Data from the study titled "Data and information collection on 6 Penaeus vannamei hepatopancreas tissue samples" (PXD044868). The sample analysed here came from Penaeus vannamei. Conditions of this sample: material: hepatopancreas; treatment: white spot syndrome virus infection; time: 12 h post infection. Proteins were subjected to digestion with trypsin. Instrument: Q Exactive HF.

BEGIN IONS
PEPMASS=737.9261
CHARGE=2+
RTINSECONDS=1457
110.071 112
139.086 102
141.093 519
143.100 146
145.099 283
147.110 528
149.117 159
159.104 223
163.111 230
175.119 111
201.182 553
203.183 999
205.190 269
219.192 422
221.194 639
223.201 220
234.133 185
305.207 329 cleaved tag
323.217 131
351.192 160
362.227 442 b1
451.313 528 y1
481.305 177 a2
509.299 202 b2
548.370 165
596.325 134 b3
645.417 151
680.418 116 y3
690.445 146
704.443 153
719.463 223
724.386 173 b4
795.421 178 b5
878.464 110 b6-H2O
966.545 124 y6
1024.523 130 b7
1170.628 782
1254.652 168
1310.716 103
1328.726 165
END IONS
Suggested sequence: (itraq8)-GFSQATQK(itraq8) 99%
Chemical formula: C51[13C]14H107N17[15N]2O19
Theoretical neutral mass: 1473.8401 Da
Mass error: -1.7 ppm
Intensity explained: 25%
Backbone bonds with an ion: 6 of 7
Observed mass: 1473.838 Da
Specificity: one end was not made by the enzyme
Residues the ladder does not order: T6-Q7